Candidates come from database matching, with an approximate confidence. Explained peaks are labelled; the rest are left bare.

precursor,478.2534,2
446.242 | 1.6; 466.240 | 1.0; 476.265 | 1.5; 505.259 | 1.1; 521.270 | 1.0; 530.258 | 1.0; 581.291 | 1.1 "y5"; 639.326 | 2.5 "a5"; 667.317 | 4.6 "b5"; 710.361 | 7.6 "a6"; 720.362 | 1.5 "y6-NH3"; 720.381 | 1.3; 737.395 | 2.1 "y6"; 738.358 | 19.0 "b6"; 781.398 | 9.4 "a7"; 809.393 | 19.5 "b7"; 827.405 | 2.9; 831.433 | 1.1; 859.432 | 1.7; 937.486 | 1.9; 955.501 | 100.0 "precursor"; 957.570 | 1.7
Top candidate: AFREYAAK, 0.99
Modified residues: none | Molecular formula: C44H66N12O12 | Monoisotopic mass: 954.4923 Da | Share of listed intensity explained: 90% | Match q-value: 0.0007 | From protein: Complement component C6 (C6, Q29RU4) | Position in protein: 510-517 | Measured neutral mass: 954.492 Da

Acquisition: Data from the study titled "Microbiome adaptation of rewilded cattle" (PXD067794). The sample was sourced from Bos taurus. Recorded for this sample: material: feces; setting: rewilded free-ranging herd, forest and coastal foraging; extract: microbial cell protein, in-gel tryptic digest. Proteolysis: trypsin. MS instrument: timsTOF Pro.